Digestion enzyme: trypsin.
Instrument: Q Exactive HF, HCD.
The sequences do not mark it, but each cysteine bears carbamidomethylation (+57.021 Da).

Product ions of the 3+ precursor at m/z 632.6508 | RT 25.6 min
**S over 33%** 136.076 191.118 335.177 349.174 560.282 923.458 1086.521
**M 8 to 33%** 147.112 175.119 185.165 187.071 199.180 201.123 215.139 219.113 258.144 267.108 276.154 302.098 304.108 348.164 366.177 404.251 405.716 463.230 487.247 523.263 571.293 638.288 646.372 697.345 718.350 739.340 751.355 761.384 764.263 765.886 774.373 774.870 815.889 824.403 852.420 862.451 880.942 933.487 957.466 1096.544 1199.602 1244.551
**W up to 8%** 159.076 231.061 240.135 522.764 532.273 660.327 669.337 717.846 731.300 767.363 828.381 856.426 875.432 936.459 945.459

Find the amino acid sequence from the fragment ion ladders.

Precursor m/z 632.6508 at 3+ works out to 1894.931 Da neutral mass.

The y-ion series, read from the C-terminus, with a start of 19.018 (water plus a proton):
y1 175.119: +156.101 = R
y? 523.263: +348.144 = a gap of unknown composition
y? 638.288: +115.025 = D
y? 739.340: +101.052 = T
y? 852.420: +113.080 = L/I
y? 923.458: +71.038 = A
y? 1086.521: +163.063 = Y
y? 1199.602: +113.081 = L/I
Beyond the last y ion, up to the whole peptide (MH+): 696.34 = a gap of unknown composition

b series, read from the N-terminus, starting from a proton (1.007):
b2 267.108: +266.101 = a gap consistent with E + H
b3 366.177: +99.069 = V
b4 463.230: +97.053 = P
b5 560.282: +97.052 = P
b6 697.345: +137.063 = H

So far the sequence reads [266.101]VPPHLYALTD[348.144]R, with masses in place of the unread parts. I and L are not distinguished.

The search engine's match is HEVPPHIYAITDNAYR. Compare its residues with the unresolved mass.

The gap of 266.101 is HE, calculated 266.102.
The gap of 348.144 is NAY, calculated 348.143.
The whole peptide comes to 1894.933 Da, against 1894.931 measured.

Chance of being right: 99%
Peak annotations: 175.119 y1 | 523.263 y4 | 638.288 y5 | 739.340 y6 | 852.420 y7 | 923.458 y8 | 1086.521 y9 | 1199.602 y10 | 765.886 y13^2 | 267.108 b2 | 366.177 b3 | 463.230 b4 | 560.282 b5 | 697.345 b6 | 349.174 b6^2 | 405.716 b7^2 | 487.247 b8^2 | 522.764 b9^2 | 660.327 y11-NH3^2 | 348.164 b3-H2O | 215.139 internal IT | 136.076 Imm-Y
Another precursor seems to contribute: FADDGEELVNSNHYATDEIKEK (4+), giving 147.112 y1 | 219.113 b2 | 276.154 y2 | 404.251 y3 | 646.372 y5 | 862.451 y7 | 933.487 y8 | 1096.544 y9